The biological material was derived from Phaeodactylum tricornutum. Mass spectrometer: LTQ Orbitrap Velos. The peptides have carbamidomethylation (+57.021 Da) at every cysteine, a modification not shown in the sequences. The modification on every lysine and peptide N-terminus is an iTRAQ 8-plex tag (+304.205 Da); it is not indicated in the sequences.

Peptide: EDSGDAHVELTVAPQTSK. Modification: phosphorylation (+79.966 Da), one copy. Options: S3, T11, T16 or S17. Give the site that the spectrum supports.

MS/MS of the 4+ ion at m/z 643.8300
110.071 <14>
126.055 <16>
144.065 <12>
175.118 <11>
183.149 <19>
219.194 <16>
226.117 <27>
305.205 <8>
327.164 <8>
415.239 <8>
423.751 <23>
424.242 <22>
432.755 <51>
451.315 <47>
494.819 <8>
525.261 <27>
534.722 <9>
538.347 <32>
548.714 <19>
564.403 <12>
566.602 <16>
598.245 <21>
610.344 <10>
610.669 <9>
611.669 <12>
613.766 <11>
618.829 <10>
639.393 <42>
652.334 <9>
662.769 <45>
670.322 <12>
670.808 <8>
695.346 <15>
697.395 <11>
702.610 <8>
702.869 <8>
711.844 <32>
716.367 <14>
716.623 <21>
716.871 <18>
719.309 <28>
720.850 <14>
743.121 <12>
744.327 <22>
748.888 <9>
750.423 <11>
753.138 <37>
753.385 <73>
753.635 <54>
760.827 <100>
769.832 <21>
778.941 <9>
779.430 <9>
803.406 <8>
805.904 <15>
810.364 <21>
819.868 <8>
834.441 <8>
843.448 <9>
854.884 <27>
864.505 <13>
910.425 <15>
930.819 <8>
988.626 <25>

It is on S3, making the peptide EDS[+79.9663]GDAHVELTVAPQTSK. S3, not T11, is consistent with b8++ at 598.245, b9++ at 662.769 and b10++ at 719.309. For y5++ at 432.755, y3 at 639.393 and b9++ at 662.769, S3 gives a match and placement on T16 gives none. The ions y5++ at 432.755, y3 at 639.393 and b9++ at 662.769 fit S3 and not S17.

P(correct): 90%
Labelled peaks: {"451.315": "y1", "538.347": "y2", "639.393": "y3", "864.505": "y5", "432.755": "y5++", "548.714": "b7++", "598.245": "b8++", "662.769": "b9++", "719.309": "b10++", "769.832": "b11++", "854.884": "b13++", "750.423": "y4-NH3", "423.751": "y5-H2O++", "424.242": "y5-NH3++", "670.322": "b10-H3PO4++", "720.850": "b11-H3PO4++", "760.827": "b11-H2O++", "810.364": "b12-H2O++", "805.904": "b13-H3PO4++", "226.117": "internal PQ", "327.164": "internal PQT", "110.071": "imm(H)", "305.205": "cleaved tag"}